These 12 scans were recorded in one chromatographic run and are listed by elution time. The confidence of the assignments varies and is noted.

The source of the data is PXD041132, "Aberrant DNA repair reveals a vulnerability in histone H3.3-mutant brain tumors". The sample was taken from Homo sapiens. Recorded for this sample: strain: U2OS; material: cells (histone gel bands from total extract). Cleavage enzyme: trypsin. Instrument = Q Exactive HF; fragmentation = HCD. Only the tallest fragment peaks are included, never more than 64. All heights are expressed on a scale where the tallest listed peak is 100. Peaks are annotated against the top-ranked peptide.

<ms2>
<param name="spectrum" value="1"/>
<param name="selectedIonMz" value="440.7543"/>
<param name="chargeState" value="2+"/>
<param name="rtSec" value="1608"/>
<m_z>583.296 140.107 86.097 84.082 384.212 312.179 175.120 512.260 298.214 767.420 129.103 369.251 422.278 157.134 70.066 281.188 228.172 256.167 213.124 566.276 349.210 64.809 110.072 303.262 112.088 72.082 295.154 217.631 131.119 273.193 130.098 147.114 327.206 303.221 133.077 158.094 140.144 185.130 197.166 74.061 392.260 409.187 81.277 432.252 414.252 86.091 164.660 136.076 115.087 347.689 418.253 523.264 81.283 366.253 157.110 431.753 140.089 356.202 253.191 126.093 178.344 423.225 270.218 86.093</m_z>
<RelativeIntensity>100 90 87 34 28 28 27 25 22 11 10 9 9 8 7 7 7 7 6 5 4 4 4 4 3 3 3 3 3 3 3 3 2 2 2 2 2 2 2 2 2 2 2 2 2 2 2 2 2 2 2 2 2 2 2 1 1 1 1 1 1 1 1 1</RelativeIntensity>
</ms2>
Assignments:
| m/z | ion |
|---|---|
| 86.097 | imm(L/I) |
| 110.072 | imm(H) |
| 112.088 | imm(R-NH3) |
| 157.110 | y1-H2O |
| 158.094 | y1-NH3 |
| 175.120 | y1 |
| 228.172 | internal K[Propionyl]A-CO |
| 256.167 | internal K[Propionyl]A |
| 270.218 | a2 |
| 281.188 | b2-NH3 |
| 295.154 | y2-NH3 |
| 298.214 | b2 |
| 312.179 | y2 |
| 327.206 | internal K[Propionyl]AA |
| 369.251 | b3 |
| 384.212 | y6++ |
| 409.187 | internal AAEH |
| 422.278 | b4-H2O |
| 431.753 | p-H2O++ |
| 512.260 | y4 |
| 583.296 | y5 |
| 767.420 | y6 |
Possible peptides: {"LK[Propionyl]AAEHR": "high"}
Monoisotopic mass: 879.4927 Da
Neutral mass: 879.494 Da

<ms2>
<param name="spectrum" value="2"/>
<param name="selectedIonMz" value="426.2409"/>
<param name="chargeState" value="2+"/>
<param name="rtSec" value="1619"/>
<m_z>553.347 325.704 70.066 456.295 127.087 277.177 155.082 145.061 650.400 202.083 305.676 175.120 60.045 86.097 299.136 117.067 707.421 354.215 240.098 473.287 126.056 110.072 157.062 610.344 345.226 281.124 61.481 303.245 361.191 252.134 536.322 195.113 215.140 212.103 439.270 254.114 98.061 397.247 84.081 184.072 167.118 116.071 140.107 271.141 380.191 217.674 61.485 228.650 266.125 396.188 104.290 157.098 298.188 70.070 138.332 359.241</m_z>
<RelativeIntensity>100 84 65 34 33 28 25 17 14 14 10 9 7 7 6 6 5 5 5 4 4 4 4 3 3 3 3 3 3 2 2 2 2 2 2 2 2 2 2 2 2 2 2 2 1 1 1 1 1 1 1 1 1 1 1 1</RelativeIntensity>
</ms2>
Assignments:
| m/z | ion |
|---|---|
| 60.045 | a1 |
| 70.066 | imm(P) |
| 117.067 | a2 |
| 127.087 | internal GP-CO |
| 145.061 | b2 |
| 155.082 | internal GP |
| 167.118 | internal PP-CO |
| 175.120 | y1 |
| 184.072 | b3-H2O |
| 195.113 | internal PP |
| 202.083 | b3 |
| 212.103 | internal GGP |
| 252.134 | internal GPP |
| 271.141 | a4 |
| 277.177 | y4++ |
| 281.124 | b4-H2O |
| 299.136 | b4 |
| 325.704 | y5++ |
| 354.215 | y6++ |
| 359.241 | y2 |
| 396.188 | b5 |
| 439.270 | y3-NH3 |
| 456.295 | y3 |
| 536.322 | y4-NH3 |
| 553.347 | y4 |
| 650.400 | y5 |
| 707.421 | y6 |
Possible peptides: {"SGGPPPK[Propionyl]R": "high"}
Monoisotopic mass: 850.4661 Da
Neutral mass: 850.467 Da

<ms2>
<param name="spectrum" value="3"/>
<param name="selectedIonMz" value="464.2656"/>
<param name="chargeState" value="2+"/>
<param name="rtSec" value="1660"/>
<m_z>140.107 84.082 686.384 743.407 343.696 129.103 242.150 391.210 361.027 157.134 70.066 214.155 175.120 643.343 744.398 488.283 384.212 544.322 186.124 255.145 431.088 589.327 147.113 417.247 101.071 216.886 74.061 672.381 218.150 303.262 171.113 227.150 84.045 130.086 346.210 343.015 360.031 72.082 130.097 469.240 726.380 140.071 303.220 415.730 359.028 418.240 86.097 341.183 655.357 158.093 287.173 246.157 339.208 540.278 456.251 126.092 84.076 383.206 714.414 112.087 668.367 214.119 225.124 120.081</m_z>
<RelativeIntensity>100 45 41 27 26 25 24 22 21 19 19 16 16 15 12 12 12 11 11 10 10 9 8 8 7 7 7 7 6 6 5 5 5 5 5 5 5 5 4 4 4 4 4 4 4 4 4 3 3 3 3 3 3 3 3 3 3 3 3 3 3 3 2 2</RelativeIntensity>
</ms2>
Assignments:
| m/z | ion |
|---|---|
| 70.066 | imm(P) |
| 74.061 | imm(T) |
| 84.045 | imm(Q-NH3) |
| 84.082 | imm(K-NH3) |
| 101.071 | imm(Q) |
| 129.103 | y1-H2O |
| 130.086 | y1-NH3 |
| 147.113 | y1 |
| 157.134 | a1 |
| 214.155 | a2 |
| 218.150 | y2 |
| 225.124 | b2-NH3 |
| 242.150 | b2 |
| 341.183 | internal PTAA |
| 343.696 | y7++ |
| 346.210 | y3 |
| 391.210 | b8++ |
| 417.247 | y4 |
| 469.240 | internal PTAAQ |
| 488.283 | y5 |
| 540.278 | internal PTAAQA |
| 589.327 | y6 |
| 668.367 | y7-H2O |
| 686.384 | y7 |
| 726.380 | y8-NH3 |
| 743.407 | y8 |
Possible peptides: {"K[Propionyl]GPTAAQAK": "high"}
Monoisotopic mass: 926.5185 Da
Neutral mass: 926.517 Da

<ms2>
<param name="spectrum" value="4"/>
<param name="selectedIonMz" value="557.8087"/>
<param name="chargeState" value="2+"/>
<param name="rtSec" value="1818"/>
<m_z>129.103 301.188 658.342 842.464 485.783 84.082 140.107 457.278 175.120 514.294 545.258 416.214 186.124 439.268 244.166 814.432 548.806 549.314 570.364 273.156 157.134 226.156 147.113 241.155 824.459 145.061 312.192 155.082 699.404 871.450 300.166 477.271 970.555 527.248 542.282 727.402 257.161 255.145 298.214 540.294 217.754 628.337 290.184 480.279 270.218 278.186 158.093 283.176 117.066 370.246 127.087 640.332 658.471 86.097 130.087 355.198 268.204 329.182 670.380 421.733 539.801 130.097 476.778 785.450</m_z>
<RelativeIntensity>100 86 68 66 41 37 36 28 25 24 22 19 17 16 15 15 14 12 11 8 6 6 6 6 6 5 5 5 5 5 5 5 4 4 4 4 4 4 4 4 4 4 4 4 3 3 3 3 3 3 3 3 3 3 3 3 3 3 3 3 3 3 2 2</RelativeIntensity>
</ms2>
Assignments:
| m/z | ion |
|---|---|
| 84.082 | imm(K-NH3) |
| 86.097 | imm(L/I) |
| 117.066 | a2 |
| 127.087 | internal GP-CO |
| 129.103 | y1-H2O |
| 130.087 | y1-NH3 |
| 145.061 | b2 |
| 147.113 | y1 |
| 155.082 | internal GP |
| 186.124 | internal GK |
| 226.156 | y2-H2O |
| 244.166 | y2 |
| 255.145 | b3-H2O |
| 270.218 | internal K[Propionyl]L-CO |
| 273.156 | b3 |
| 283.176 | y3-H2O |
| 298.214 | internal K[Propionyl]L |
| 301.188 | y3 |
| 370.246 | internal GKK[Propionyl] |
| 416.214 | y4 |
| 421.733 | y7++ |
| 439.268 | b4-H2O |
| 457.278 | b4 |
| 476.778 | y8-H2O++ |
| 477.271 | y8-NH3++ |
| 485.783 | y8++ |
| 514.294 | y9++ |
| 527.248 | y5-H2O |
| 542.282 | internal K[Propionyl]LED |
| 545.258 | y5 |
| 548.806 | p-H2O++ |
| 570.364 | b5 |
| 640.332 | y6-H2O |
| 658.342 | y6 |
| 699.404 | b6 |
| 814.432 | b7 |
| 824.459 | y7-H2O |
| 842.464 | y7 |
| 871.450 | b8 |
| 970.555 | y8 |
Possible peptides: {"SGKK[Propionyl]LEDGPK": "high"}
Monoisotopic mass: 1113.6030 Da
Neutral mass: 1113.603 Da

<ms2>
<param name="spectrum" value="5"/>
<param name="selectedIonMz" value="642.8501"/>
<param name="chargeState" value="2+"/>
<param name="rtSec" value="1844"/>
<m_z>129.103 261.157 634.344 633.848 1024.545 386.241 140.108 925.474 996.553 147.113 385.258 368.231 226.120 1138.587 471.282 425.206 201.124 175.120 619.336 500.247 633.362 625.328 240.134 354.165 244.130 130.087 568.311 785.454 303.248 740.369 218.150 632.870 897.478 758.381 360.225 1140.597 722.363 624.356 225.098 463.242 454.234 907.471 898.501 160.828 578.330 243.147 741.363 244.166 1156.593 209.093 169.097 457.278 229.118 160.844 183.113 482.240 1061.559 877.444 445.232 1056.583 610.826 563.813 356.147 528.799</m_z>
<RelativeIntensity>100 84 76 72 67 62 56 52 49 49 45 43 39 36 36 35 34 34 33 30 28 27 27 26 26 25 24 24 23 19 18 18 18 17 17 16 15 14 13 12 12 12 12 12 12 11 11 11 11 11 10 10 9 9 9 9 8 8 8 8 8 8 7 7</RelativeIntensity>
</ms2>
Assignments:
| m/z | ion |
|---|---|
| 129.103 | y1-H2O |
| 130.087 | y1-NH3 |
| 147.113 | y1 |
| 201.124 | a2 |
| 229.118 | b2 |
| 243.147 | y2-H2O |
| 244.130 | y2-NH3 |
| 261.157 | y2 |
| 360.225 | y3 |
| 454.234 | b8-H2O++ |
| 463.242 | b8++ |
| 471.282 | y8++ |
| 482.240 | b4-H2O |
| 500.247 | b4 |
| 528.799 | y9++ |
| 578.330 | y10++ |
| 633.848 | p-H2O++ |
| 634.344 | p-NH3++ |
| 785.454 | y7 |
| 897.478 | a8 |
| 907.471 | b8-H2O |
| 925.474 | b8 |
| 996.553 | a9 |
| 1024.545 | b9 |
| 1056.583 | y9 |
| 1138.587 | b10 |
Possible peptides: {"EVDRPGSK[Propionyl]VNK": "high"}
Monoisotopic mass: 1283.6834 Da
Neutral mass: 1283.686 Da

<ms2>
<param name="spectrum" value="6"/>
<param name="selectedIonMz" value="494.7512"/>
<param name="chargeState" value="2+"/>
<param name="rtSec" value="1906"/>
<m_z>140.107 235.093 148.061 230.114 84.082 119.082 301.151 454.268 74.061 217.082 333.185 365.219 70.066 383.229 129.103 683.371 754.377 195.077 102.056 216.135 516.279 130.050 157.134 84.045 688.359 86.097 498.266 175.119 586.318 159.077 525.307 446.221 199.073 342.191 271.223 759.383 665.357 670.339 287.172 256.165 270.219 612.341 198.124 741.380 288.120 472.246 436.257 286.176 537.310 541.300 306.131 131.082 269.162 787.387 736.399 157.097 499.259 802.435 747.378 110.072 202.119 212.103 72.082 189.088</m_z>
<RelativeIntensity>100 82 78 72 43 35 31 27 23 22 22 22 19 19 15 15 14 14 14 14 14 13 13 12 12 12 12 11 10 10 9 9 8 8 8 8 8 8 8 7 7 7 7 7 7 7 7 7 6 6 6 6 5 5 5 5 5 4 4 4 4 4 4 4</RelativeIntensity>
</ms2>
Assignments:
| m/z | ion |
|---|---|
| 70.066 | imm(P) |
| 74.061 | a1 |
| 84.045 | imm(E-H2O) |
| 102.056 | imm(E) |
| 130.050 | y1-H2O |
| 131.082 | internal AS-CO |
| 148.061 | y1 |
| 159.077 | internal AS |
| 202.119 | a2 |
| 212.103 | b2-H2O |
| 217.082 | y2-H2O |
| 230.114 | b2 |
| 235.093 | y2 |
| 256.165 | internal K[Propionyl]A |
| 286.176 | internal TK[Propionyl] |
| 288.120 | y3-H2O |
| 301.151 | b3 |
| 306.131 | y3 |
| 333.185 | b6-H2O++ |
| 342.191 | b6++ |
| 365.219 | internal PTK[Propionyl]-H2O |
| 383.229 | internal PTK[Propionyl] |
| 454.268 | internal APTK[Propionyl] |
| 472.246 | y4-H2O |
| 541.300 | internal PTK[Propionyl]AS |
| 665.357 | b6-H2O |
| 670.339 | y6-H2O |
| 683.371 | b6 |
| 688.359 | y6 |
| 736.399 | b7-H2O |
| 741.380 | y7-H2O |
| 759.383 | y7 |
Possible peptides: {"TQAPTK[Propionyl]ASE": "high"}
Monoisotopic mass: 987.4873 Da
Neutral mass: 987.488 Da

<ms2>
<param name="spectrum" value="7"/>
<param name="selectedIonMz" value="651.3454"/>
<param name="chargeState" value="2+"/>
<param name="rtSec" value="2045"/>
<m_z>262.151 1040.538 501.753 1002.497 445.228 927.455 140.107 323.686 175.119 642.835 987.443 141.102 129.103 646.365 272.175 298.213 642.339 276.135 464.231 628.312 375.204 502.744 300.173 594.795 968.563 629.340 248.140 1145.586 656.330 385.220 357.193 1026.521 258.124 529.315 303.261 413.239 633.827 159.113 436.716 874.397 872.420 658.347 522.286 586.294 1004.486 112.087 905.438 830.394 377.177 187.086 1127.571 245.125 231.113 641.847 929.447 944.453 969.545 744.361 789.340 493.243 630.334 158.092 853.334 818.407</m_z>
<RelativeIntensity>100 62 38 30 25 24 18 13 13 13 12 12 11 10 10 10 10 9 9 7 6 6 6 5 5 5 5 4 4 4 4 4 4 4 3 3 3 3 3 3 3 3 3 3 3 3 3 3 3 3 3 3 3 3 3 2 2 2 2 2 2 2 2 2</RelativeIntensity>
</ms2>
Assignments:
| m/z | ion |
|---|---|
| 112.087 | imm(R-NH3) |
| 158.092 | y1-NH3 |
| 175.119 | y1 |
| 245.125 | y2-NH3 |
| 262.151 | y2 |
| 298.213 | b2 |
| 323.686 | y5++ |
| 377.177 | y3 |
| 385.220 | internal DLR |
| 413.239 | b3 |
| 436.716 | y7-NH3++ |
| 445.228 | y7++ |
| 502.744 | y8++ |
| 586.294 | y9-NH3++ |
| 629.340 | y5-NH3 |
| 642.339 | p-H2O++ |
| 642.835 | p-NH3++ |
| 646.365 | y5 |
| 656.330 | b5 |
| 744.361 | y6-NH3 |
| 872.420 | y7-NH3 |
| 987.443 | y8-NH3 |
| 1004.486 | y8 |
| 1040.538 | b8 |
| 1127.571 | b9 |
Possible peptides: {"LK[Propionyl]DQDLRDSR": "high"}
Monoisotopic mass: 1300.6735 Da
Neutral mass: 1300.676 Da

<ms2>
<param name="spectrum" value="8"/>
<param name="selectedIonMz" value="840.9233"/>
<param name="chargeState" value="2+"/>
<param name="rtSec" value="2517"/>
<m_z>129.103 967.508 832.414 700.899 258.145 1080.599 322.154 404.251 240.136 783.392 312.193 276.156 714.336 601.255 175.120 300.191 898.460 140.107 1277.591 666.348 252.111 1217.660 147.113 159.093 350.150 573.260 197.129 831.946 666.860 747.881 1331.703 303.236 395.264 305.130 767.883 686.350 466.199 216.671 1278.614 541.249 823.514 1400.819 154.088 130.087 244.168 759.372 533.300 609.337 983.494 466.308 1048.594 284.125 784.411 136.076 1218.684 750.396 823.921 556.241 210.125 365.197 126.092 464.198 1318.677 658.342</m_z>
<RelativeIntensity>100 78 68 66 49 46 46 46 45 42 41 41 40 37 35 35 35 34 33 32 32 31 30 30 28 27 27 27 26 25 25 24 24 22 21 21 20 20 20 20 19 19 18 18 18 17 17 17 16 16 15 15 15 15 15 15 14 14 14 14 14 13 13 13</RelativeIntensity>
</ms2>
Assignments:
| m/z | ion |
|---|---|
| 129.103 | y1-H2O |
| 130.087 | y1-NH3 |
| 136.076 | imm(Y) |
| 147.113 | y1 |
| 159.093 | imm(W) |
| 252.111 | internal NH |
| 258.145 | y2-H2O |
| 276.156 | y2 |
| 322.154 | a2 |
| 350.150 | b2 |
| 365.197 | internal NHI |
| 404.251 | y3 |
| 464.198 | b3 |
| 533.300 | y4 |
| 573.260 | a4 |
| 601.255 | b4 |
| 609.337 | y9++ |
| 666.348 | y10++ |
| 714.336 | b5 |
| 747.881 | y11++ |
| 767.883 | b11++ |
| 783.392 | y6 |
| 832.414 | p-NH3++ |
| 898.460 | b6 |
| 967.508 | y7 |
| 1080.599 | y8 |
| 1217.660 | y9 |
| 1277.591 | b9 |
| 1331.703 | y10 |
Possible peptides: {"WYNHIK[Propionyl]SYEKEK": "high"}
Monoisotopic mass: 1679.8308 Da
Neutral mass: 1679.832 Da

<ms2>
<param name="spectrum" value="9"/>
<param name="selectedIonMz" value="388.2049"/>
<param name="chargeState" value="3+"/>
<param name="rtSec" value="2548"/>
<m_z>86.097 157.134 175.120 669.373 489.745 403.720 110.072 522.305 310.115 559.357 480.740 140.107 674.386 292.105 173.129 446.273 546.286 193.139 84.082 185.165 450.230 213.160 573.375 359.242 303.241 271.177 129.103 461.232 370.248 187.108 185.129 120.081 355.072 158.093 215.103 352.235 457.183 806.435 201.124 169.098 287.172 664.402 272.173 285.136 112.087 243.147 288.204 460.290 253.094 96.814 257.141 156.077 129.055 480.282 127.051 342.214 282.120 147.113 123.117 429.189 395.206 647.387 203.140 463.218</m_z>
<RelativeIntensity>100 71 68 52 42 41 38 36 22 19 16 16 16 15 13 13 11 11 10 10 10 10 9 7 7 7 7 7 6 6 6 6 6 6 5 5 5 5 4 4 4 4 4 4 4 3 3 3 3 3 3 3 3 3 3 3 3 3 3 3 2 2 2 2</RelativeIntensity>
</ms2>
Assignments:
| m/z | ion |
|---|---|
| 86.097 | imm(L/I) |
| 110.072 | imm(H) |
| 112.087 | imm(R-NH3) |
| 120.081 | imm(F) |
| 157.134 | a2 |
| 158.093 | y1-NH3 |
| 175.120 | y1 |
| 185.129 | b2 |
| 253.094 | internal DH |
| 257.141 | internal HF-CO |
| 285.136 | internal HF |
| 310.115 | internal GDH |
| 342.214 | y2-NH3 |
| 359.242 | y2 |
| 395.206 | y5-NH3++ |
| 403.720 | y5++ |
| 457.183 | internal GDHF |
| 461.232 | y6++ |
| 480.740 | y7-H2O++ |
| 489.745 | y7++ |
| 522.305 | y3 |
| 546.286 | y8++ |
| 669.373 | y4 |
| 806.435 | y5 |
Possible peptides: {"AIGDHFYK[Propionyl]R": "high"}
Monoisotopic mass: 1161.5931 Da
Neutral mass: 1161.593 Da

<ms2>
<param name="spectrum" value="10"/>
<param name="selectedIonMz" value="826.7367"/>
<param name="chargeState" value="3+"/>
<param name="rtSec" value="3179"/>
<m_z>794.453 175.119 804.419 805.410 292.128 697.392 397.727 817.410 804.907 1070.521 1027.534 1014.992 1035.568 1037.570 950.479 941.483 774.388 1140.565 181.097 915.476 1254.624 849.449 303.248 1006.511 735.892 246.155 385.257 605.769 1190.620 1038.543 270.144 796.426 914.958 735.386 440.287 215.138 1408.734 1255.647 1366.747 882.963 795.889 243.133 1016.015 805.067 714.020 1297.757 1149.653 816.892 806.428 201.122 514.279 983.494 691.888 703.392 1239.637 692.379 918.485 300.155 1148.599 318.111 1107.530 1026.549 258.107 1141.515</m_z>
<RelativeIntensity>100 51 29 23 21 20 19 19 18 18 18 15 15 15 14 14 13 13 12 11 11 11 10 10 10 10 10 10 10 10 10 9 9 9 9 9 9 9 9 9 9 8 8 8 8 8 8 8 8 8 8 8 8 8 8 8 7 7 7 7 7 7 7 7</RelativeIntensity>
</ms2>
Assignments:
| m/z | ion |
|---|---|
| 175.119 | y1 |
| 318.111 | internal AMD |
| 385.257 | y3 |
| 397.727 | y7++ |
| 691.888 | y11++ |
| 697.392 | y6 |
| 703.392 | y12-CH4SO++ |
| 735.386 | y12++ |
| 735.892 | y12++ isotope |
| 794.453 | y7 |
| 849.449 | y14++ |
| 882.963 | y15-CH4SO++ |
| 914.958 | y15++ |
| 918.485 | y16-CH4SO++ |
| 941.483 | y8 |
| 950.479 | y16++ |
| 1006.511 | y17-NH3++ |
| 1014.992 | y17++ |
| 1070.521 | y9 |
| 1254.624 | y10 |
Possible peptides: {"SAYQEAMDISKK[Propionyl]EM[Oxidation]PPTNPIR": "moderate", "SAYQEAMDISK[Propionyl]KEM[Oxidation]PPTNPIR": "very low"}
The site of the modification is ambiguous.
Neutral mass: 2477.188 Da

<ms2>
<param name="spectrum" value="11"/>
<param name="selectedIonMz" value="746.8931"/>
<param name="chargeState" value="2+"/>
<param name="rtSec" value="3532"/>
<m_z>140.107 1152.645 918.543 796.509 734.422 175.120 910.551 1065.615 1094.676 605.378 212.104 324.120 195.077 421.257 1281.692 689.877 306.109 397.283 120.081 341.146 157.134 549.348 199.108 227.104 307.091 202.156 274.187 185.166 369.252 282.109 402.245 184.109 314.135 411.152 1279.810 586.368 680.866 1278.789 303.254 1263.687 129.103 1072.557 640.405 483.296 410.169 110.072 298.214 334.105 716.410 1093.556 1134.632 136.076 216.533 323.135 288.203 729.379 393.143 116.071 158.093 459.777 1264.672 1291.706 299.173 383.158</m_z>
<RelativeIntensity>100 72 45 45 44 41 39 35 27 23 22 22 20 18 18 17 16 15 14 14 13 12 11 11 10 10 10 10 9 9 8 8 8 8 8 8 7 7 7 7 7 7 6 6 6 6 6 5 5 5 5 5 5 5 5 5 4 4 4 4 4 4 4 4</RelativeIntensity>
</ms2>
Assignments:
| m/z | ion |
|---|---|
| 120.081 | imm(F) |
| 158.093 | y1-NH3 |
| 175.120 | y1 |
| 184.109 | a2 |
| 195.077 | b2-NH3 |
| 199.108 | internal PE-CO |
| 212.104 | b2 |
| 227.104 | internal PE |
| 274.187 | y2 |
| 314.135 | internal PES |
| 323.135 | b3-H2O |
| 324.120 | b3-NH3 |
| 341.146 | b3 |
| 410.169 | b4-H2O |
| 411.152 | b4-NH3 |
| 421.257 | y3 |
| 459.777 | y6++ |
| 605.378 | y4 |
| 680.866 | y10-H2O++ |
| 689.877 | y10++ |
| 716.410 | y5-H2O |
| 734.422 | y5 |
| 918.543 | y6 |
| 1065.615 | y7 |
| 1134.632 | y8-H2O |
| 1152.645 | y8 |
| 1263.687 | y9-H2O |
| 1264.672 | y9-NH3 |
| 1281.692 | y9 |
Possible peptides: {"NPESFK[Propionyl]EK[Propionyl]FVR": "high"}
Monoisotopic mass: 1491.7722 Da
Neutral mass: 1491.772 Da

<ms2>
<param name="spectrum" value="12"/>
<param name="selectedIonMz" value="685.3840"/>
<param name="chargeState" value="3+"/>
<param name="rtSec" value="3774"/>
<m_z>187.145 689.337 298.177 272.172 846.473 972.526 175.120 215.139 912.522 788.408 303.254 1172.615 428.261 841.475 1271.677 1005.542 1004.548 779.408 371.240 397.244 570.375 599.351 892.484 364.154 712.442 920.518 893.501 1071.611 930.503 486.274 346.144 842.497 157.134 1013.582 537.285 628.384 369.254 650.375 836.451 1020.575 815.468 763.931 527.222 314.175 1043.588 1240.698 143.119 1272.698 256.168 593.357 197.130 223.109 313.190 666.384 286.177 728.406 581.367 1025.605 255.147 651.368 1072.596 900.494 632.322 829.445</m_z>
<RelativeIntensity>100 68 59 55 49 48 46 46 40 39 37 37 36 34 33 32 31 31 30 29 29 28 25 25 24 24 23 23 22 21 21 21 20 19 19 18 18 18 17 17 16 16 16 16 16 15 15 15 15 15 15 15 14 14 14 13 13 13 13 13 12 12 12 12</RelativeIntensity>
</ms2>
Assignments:
| m/z | ion |
|---|---|
| 187.145 | a2 |
| 197.130 | b2-H2O |
| 215.139 | b2 |
| 286.177 | b3 |
| 314.175 | internal LAE |
| 369.254 | internal IAK[Propionyl] |
| 570.375 | y5 |
| 599.351 | b6 |
| 728.406 | y12++ |
| 763.931 | y13++ |
| 815.468 | y7 |
| 920.518 | y16++ |
| 1172.615 | y10 |
| 1271.677 | y11 |
Possible peptides: {"TLAEIAK[Propionyl]VELDNMPLRGK": "low"}
Neutral mass: 2053.130 Da